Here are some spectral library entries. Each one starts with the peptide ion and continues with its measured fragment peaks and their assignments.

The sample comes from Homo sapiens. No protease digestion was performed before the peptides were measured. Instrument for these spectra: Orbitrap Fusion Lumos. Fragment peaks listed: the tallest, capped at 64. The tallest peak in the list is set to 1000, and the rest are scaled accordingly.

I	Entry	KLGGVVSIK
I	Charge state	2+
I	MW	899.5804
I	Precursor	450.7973
Product m/z | Relative intensity | annotation
101.107 | 26 | a(1)
120.081 | 17 | 
129.102 | 609 | y(1)-H2O
130.086 | 43 | y(1)-NH3
143.117 | 11 | 
147.113 | 94 | y(1)
197.164 | 58 | 
200.139 | 23 | 
214.118 | 12 | internal GGV
214.191 | 12 | a(2)
224.175 | 18 | b(2)-H2O
225.159 | 19 | b(2)-NH3
228.134 | 11 | internal LGG
242.186 | 38 | b(2)
257.197 | 15 | 
260.196 | 30 | y(2)
297.192 | 10 | 
313.186 | 14 | internal GGVV
327.201 | 18 | internal LGGV
347.228 | 72 | y(3)
382.207 | 16 | 
396.223 | 35 | 
400.218 | 20 | 
427.302 | 16 | a(5)
438.270 | 10 | b(5)-NH3
441.791 | 17 | precursor-H2O++
446.296 | 48 | y(4)
455.296 | 18 | b(5)
495.292 | 37 | 
496.324 | 17 | 
509.309 | 18 | 
513.302 | 21 | 
554.365 | 36 | b(6)
597.407 | 18 | 
602.386 | 16 | y(6)
606.361 | 16 | 
623.388 | 36 | b(7)-H2O
624.377 | 17 | 
626.380 | 13 | 
641.397 | 105 | b(7)
659.407 | 649 | y(7)
726.483 | 33 | a(8)
730.446 | 15 | 
736.474 | 14 | b(8)-H2O
754.485 | 79 | b(8)
766.490 | 10 | 
772.491 | 516 | y(8)
782.469 | 34 | 
797.535 | 11 | 
865.546 | 15 | 
883.558 | 281 | 
900.585 | 1000 | precursor
Confidence: 0.99

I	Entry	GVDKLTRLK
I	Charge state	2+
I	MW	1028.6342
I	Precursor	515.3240
Product m/z | Relative intensity | annotation
129.102 | 174 | a(2)
157.097 | 13 | b(2)
200.139 | 12 | 
226.119 | 13 | 
226.155 | 26 | 
244.129 | 17 | a(3)
513.302 | 13 | b(5)
517.345 | 42 | y(4)
630.430 | 76 | y(5)
758.525 | 65 | y(6)
770.453 | 20 | b(7)
855.541 | 22 | y(7)-H2O
873.552 | 140 | y(7)
883.538 | 21 | b(8)
901.546 | 67 | 
972.620 | 11 | y(8)
994.603 | 18 | 
1011.632 | 60 | 
1029.641 | 1000 | precursor
Confidence: 0.99

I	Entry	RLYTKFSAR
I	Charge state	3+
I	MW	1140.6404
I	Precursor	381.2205
Product m/z | Relative intensity | annotation
107.049 | 14 | 
115.087 | 13 | 
120.081 | 223 | imm(F)
129.102 | 508 | 
136.076 | 95 | imm(Y)
157.108 | 36 | y(1)-H2O
158.092 | 53 | y(1)-NH3
159.076 | 21 | internal SA
175.119 | 153 | y(1)
183.149 | 21 | 
207.113 | 18 | internal FS-CO
212.139 | 15 | internal TK-H2O
217.097 | 16 | internal FS-H2O
223.166 | 32 | 
225.171 | 70 | 
229.129 | 54 | y(2)-NH3
230.149 | 31 | internal TK
235.107 | 16 | internal FS
242.197 | 46 | a(2)
246.156 | 67 | y(2)
253.165 | 41 | b(2)-NH3
261.155 | 16 | 
270.192 | 126 | b(2)
288.134 | 18 | 
298.151 | 15 | 
309.155 | 14 | 
315.177 | 13 | y(3)-H2O
316.161 | 51 | y(3)-NH3
333.187 | 528 | y(3)
371.237 | 13 | 
405.260 | 150 | a(3)
416.227 | 17 | b(3)-NH3
421.280 | 18 | 
433.255 | 233 | b(3)
462.245 | 35 | y(4)-H2O
462.281 | 40 | 
463.228 | 52 | y(4)-NH3
473.249 | 13 | 
480.256 | 1000 | y(4)
488.297 | 17 | 
489.281 | 38 | 
490.239 | 42 | 
490.277 | 138 | 
490.314 | 53 | 
499.265 | 18 | 
506.308 | 253 | a(4)
516.292 | 168 | b(4)-H2O
533.319 | 13 | 
534.302 | 254 | b(4)
551.329 | 144 | 
591.324 | 37 | y(5)-NH3
608.351 | 188 | y(5)
618.372 | 23 | 
644.385 | 48 | b(5)-H2O
645.371 | 44 | b(5)-NH3
662.398 | 236 | b(5)
709.397 | 36 | y(6)
775.458 | 13 | 
781.469 | 91 | a(6)
791.454 | 116 | b(6)-H2O
809.462 | 66 | b(6)
971.548 | 18 | 
1123.620 | 51 | 
1141.643 | 206 | precursor
Confidence: 0.99

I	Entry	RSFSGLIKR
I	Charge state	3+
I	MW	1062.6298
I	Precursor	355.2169
Product m/z | Relative intensity | annotation
110.071 | 31 | 
112.087 | 31 | imm(R-NH3)
120.081 | 145 | imm(F)
122.082 | 75 | 
129.102 | 214 | 
130.086 | 32 | 
136.075 | 57 | 
143.117 | 35 | 
147.112 | 22 | 
156.076 | 19 | 
157.097 | 19 | 
157.108 | 21 | y(1)-H2O
175.119 | 379 | y(1)
182.110 | 39 | 
199.118 | 26 | 
199.180 | 29 | 
207.112 | 18 | 
208.652 | 68 | y(3)++
214.972 | 33 | 
216.967 | 23 | 
225.626 | 26 | 
230.617 | 46 | b(4)-H2O++
236.769 | 19 | 
244.140 | 121 | b(2)
258.143 | 26 | internal SGL
265.193 | 47 | y(4)++
276.989 | 26 | 
286.187 | 83 | y(2)-NH3
293.704 | 38 | y(5)++
303.213 | 532 | y(2)
309.149 | 20 | 
312.202 | 21 | 
315.176 | 26 | 
318.196 | 77 | 
327.984 | 19 | 
349.213 | 22 | precursor-H2O+++
363.213 | 125 | a(3)
369.327 | 20 | 
387.477 | 23 | 
391.208 | 214 | b(3)
399.271 | 69 | y(3)-NH3
406.669 | 22 | 
416.297 | 735 | y(3)
450.244 | 51 | a(4)
452.775 | 31 | 
460.229 | 111 | b(4)-H2O
475.263 | 45 | 
478.241 | 83 | b(4)
489.279 | 34 | 
489.831 | 42 | 
493.802 | 52 | 
505.251 | 44 | 
507.266 | 192 | a(5)
517.251 | 73 | b(5)-H2O
529.381 | 150 | y(4)
535.261 | 1000 | b(5)
586.403 | 233 | y(5)
602.339 | 30 | 
620.350 | 336 | a(6)
648.344 | 281 | b(6)
655.420 | 34 | y(6)-H2O
673.435 | 61 | y(6)
976.764 | 29 | 
1026.205 | 38 | 
Confidence: 0.99